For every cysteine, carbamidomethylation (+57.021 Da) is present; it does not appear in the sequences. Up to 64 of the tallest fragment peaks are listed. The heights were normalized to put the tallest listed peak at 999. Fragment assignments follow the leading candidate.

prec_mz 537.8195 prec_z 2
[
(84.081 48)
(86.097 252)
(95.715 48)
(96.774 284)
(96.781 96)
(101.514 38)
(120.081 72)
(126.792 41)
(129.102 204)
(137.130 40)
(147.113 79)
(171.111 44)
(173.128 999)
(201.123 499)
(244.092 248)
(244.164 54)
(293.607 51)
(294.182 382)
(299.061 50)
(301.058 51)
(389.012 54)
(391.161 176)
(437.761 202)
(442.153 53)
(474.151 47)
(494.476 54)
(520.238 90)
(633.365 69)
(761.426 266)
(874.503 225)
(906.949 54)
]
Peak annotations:
84.081	imm. K-NH3
86.097	imm. L/I
120.081	imm. F
129.102	y1-H2O
147.113	y1
171.111	int LG
173.128	a2
201.123	b2
244.164	y2
437.761	y9^2
633.365	y6
761.426	y8
874.503	y9
Match: TVLGAFGGKPK (confidence 0.99)
Error: +1.0 ppm
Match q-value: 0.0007
Source protein: Immunity protein YqcF (yqcF, P45941)
Protein's organism: Bacillus subtilis

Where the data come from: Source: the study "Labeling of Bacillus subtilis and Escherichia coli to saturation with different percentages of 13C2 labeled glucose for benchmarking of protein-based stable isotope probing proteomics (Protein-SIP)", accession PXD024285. Species in the dataset: Escherichia coli and Bacillus subtilis subsp. subtilis 6051-HGW. Conditions of this sample: strain: ATCC 6051; material: cells; medium: Bacillus minimal medium with glucose; treatment: glucose-2-13C labeling; dose: 0% 13C2 glucose (natural abundance). Proteins were digested with trypsin. Note that the data were acquired on Q Exactive Plus with HCD fragmentation.